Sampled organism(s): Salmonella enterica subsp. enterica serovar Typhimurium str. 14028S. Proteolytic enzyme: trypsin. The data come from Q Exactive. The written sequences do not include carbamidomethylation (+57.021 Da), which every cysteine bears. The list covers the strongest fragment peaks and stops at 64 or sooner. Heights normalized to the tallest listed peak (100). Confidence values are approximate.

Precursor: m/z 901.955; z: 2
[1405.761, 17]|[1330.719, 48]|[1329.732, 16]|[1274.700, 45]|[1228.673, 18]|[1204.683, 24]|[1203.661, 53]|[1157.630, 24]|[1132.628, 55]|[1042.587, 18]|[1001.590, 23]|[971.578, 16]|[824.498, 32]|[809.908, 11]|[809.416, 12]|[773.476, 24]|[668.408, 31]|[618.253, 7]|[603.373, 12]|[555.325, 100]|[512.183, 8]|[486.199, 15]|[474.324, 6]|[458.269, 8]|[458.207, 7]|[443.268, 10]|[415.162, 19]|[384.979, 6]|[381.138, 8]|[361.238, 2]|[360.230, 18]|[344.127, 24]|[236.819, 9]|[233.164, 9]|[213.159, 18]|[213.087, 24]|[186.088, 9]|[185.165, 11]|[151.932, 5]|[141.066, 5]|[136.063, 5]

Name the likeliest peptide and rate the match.
ANPDMAAMVEGIELTLK (0.99)

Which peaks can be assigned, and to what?
361.238: y3, 474.324: y4, 603.373: y5, 773.476: y7, 1001.590: y9, 1132.628: y10, 1203.661: y11, 1274.700: y12, 1405.761: y13, 809.416: y15^2, 186.088: b2, 381.138: b4-NH3, 512.183: b5-NH3, 344.127: internal-PDM, 415.162: internal-PDMA, 486.199: internal-PDMAA
Probable co-eluting peptide: VIFLTADAFGVLPPVSR/2 at m/z 901.52, with 213.159: b2, 360.230: b3, 458.269: y4, 555.325: y5, 668.408: y6, 824.498: y8, 1157.630: y11, 1228.673: y12